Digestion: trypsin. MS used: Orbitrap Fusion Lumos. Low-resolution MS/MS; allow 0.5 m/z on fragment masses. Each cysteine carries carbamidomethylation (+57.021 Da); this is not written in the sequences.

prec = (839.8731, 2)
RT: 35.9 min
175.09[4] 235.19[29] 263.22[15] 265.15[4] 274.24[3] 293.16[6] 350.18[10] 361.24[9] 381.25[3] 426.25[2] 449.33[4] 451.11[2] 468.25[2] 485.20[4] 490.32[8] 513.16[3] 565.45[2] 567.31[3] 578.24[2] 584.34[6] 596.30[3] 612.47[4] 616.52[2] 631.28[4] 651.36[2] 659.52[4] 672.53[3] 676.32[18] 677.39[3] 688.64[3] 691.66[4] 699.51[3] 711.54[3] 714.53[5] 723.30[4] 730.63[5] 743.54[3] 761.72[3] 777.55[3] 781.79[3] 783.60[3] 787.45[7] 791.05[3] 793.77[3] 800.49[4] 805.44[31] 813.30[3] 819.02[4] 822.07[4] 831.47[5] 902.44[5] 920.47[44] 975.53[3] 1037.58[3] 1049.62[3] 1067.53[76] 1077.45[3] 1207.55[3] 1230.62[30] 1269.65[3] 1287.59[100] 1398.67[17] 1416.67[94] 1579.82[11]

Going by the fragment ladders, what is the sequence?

Precursor m/z = 839.8731, charge = 2+, neutral mass = 1677.732 Da.

y ions, from the C-terminus, starting at water plus a proton (19.018):
y1 175.09: +156.07 = R
y2 274.24: +99.15 = V
y3 361.24: +87.00 = S
y4 490.32: +129.08 = E
y5 676.32: +186.00 = W
y6 805.44: +129.12 = E
y7 920.47: +115.03 = D
y8 1067.53: +147.06 = F
y9 1230.62: +163.09 = Y
y10 1287.59: +56.97 = G
y11 1416.67: +129.08 = E
y12 1579.82: +163.15 = Y
Last y ion to whole peptide (MH+): 98.92 = V

b series, reading in from the N-terminus, initial value a proton (1.007):
b2 263.22: +262.21 = a gap consistent with D + F, or D + M(+15.99), or M + M, or V + Y
b(n) 449.33: +186.11 = a gap consistent with W, or A + D, or E + G, or S + V

Match: VYEGYFDEWESVR, calculated mass 1677.731 Da.

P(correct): 99%
Interpreted peaks: 175.09 is y1, 235.19 is a2, 263.22 is b2, 274.24 is y2, 361.24 is y3, 449.33 is b4, 490.32 is y4, 584.34 is a5, 676.32 is y5, 677.39 is y5 iso1, 787.45 is y6-H2O, 805.44 is y6, 902.44 is y7-H2O, 920.47 is y7, 975.53 is a8, 1049.62 is y8-H2O, 1067.53 is y8, 1230.62 is y9, 1269.65 is y10-H2O, 1287.59 is y10, 1398.67 is y11-H2O, 1416.67 is y11, 1579.82 is y12